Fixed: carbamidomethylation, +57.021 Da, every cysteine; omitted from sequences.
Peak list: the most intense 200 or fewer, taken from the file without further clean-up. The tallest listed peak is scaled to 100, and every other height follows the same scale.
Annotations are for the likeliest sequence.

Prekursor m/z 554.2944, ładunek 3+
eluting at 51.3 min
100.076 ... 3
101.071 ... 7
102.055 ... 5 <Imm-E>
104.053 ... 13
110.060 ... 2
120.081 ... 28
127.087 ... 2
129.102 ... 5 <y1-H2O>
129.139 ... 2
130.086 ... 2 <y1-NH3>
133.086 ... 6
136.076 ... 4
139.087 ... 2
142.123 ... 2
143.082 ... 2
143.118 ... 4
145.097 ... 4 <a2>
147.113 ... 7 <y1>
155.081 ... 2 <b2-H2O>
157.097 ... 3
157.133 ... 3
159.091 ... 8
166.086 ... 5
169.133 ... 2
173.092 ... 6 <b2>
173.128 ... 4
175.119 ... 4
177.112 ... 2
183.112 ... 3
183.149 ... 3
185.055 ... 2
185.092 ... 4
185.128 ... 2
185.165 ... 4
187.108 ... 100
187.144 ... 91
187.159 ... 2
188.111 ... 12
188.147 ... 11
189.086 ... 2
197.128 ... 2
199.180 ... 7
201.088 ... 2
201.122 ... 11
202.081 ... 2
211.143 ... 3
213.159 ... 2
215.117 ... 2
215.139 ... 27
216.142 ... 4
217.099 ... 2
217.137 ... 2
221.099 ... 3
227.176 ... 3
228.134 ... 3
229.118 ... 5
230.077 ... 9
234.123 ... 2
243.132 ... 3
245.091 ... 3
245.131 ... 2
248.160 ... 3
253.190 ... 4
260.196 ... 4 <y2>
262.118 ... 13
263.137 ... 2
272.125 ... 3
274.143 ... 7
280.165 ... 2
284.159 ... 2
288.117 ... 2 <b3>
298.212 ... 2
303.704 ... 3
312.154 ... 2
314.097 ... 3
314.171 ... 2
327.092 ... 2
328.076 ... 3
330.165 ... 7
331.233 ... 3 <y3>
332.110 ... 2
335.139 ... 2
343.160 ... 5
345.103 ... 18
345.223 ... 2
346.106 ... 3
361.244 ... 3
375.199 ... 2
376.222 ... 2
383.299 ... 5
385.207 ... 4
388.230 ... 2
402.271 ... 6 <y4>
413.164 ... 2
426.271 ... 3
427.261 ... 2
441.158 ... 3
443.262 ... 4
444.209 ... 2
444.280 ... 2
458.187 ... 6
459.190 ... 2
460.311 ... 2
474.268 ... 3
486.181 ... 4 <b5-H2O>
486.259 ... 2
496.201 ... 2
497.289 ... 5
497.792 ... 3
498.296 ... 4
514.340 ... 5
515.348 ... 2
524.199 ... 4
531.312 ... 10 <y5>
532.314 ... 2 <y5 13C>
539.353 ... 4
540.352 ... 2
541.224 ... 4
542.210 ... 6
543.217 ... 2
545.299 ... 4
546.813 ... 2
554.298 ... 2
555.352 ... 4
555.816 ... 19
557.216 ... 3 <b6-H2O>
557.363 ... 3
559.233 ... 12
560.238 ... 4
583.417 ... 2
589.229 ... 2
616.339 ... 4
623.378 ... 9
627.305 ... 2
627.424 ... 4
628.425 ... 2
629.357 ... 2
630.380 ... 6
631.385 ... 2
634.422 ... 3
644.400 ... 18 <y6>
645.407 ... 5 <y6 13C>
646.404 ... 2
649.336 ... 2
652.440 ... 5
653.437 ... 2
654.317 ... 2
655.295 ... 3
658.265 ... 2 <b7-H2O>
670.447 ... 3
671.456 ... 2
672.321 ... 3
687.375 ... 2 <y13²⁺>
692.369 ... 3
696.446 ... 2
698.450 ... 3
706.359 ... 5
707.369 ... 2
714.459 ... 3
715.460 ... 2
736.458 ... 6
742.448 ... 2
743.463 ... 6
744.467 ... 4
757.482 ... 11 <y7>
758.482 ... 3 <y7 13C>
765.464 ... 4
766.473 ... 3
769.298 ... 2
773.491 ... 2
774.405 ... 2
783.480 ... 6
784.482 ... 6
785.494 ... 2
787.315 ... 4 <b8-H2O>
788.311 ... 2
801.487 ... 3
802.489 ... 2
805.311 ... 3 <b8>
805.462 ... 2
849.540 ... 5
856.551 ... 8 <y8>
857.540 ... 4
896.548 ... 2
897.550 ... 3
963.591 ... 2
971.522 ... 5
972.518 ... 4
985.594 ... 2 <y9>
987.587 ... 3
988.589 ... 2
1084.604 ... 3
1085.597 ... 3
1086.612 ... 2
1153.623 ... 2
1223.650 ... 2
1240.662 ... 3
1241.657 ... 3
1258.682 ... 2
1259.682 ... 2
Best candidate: ATDSEATEVIIEAALK (confidence 0.90)
Precursor mass error: +2.8 ppm | Source protein: Pyruvate kinase (MAH20.13, Q9FNN1) | Protein positions: 463-478 | Species: Arabidopsis thaliana | Stretches of unproven order: A1-T2, S4-T7

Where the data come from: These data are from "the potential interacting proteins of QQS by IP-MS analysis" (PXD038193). This sample is of Arabidopsis thaliana origin. Sample details: material: anthers; time: flower stage 12-15; genotype: wild type; extract: anti-FLAG immunoprecipitation. The protein sample was treated with trypsin for digestion. Note that the data were acquired on LTQ with HCD fragmentation.